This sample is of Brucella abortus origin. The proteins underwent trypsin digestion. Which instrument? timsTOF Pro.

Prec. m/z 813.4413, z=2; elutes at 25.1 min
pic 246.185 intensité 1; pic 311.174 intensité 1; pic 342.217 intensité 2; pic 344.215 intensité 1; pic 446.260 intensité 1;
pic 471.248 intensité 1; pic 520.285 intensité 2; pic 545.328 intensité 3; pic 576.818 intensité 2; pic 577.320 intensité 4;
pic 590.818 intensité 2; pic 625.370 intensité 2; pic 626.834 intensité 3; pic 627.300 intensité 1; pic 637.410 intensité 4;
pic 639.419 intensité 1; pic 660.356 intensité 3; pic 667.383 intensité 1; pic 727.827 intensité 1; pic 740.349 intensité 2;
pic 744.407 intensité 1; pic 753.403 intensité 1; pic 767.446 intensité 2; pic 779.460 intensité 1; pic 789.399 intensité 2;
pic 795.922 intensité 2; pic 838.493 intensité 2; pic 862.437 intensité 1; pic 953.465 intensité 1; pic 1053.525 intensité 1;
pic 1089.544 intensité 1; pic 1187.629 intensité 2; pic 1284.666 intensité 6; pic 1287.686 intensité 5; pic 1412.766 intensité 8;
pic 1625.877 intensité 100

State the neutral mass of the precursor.
Take the m/z, subtract 1.00728, multiply what remains by 2, and you get 1624.868 Da.

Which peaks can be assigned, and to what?
y2 at 246.185; b4 at 342.217; y4 at 446.260; y5 at 545.328; b12^2 at 590.818; b7 at 637.410; y6 at 660.356; y7 at 789.399; y11 at 1187.629; y12 at 1284.666; y13 at 1412.766; prec at 1625.877

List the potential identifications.
AAAKPVVEAEDVAEVK 99%